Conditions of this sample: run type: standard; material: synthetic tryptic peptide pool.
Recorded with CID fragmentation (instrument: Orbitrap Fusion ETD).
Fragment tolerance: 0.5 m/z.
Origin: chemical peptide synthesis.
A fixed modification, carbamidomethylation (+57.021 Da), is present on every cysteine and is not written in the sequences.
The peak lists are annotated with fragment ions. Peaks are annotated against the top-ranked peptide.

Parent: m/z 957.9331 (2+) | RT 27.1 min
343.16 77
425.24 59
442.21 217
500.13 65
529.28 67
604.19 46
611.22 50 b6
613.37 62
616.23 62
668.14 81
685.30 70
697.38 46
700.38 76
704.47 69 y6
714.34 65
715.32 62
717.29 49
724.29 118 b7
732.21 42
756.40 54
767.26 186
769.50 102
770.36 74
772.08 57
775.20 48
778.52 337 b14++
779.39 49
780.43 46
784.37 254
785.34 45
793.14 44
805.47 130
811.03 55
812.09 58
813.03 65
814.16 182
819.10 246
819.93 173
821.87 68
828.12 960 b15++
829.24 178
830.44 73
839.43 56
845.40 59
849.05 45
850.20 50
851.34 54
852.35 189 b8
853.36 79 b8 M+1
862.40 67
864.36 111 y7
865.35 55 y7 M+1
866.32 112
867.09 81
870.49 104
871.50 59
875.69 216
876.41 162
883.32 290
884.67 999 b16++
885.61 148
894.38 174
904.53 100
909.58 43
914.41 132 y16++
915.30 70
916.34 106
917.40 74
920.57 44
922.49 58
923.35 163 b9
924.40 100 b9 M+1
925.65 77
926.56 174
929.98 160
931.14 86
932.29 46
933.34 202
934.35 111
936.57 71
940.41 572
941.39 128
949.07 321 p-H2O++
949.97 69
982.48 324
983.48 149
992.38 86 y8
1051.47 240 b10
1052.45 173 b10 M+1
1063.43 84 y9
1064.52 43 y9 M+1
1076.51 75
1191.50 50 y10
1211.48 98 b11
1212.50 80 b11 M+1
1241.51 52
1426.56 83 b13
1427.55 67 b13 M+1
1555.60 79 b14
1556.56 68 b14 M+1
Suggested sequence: SGEAHELQAQCSQEVLE
Confidence: 0.99
Elemental formula: C77H123N23O32S | Precursor mass error: +4.8 ppm | Explained intensity: 38%